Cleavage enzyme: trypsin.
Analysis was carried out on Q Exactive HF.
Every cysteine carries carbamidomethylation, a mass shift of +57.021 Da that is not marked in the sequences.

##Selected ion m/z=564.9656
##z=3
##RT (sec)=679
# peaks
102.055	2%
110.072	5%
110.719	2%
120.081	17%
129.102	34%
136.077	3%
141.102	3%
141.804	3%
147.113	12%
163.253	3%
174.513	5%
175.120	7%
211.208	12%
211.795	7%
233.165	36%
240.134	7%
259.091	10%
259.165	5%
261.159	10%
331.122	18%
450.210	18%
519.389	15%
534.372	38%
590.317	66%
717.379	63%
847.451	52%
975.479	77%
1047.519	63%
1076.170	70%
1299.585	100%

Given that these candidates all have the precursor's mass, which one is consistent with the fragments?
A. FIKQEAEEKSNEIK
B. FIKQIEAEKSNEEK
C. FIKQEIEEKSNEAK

Option A. Count the b and y ions that match: 8 for A, 3 for B and 4 for C.

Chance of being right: 99%
Marked peaks:
immonium E: 102.055
immonium F: 120.081
y1-H2O: 129.102
y1: 147.113
a2: 233.165
internal EE: 259.091
b4++: 259.165
b2: 261.159
internal SNE: 331.122
y5: 590.317
b6: 717.379
y7: 847.451
b8: 975.479
y9: 1047.519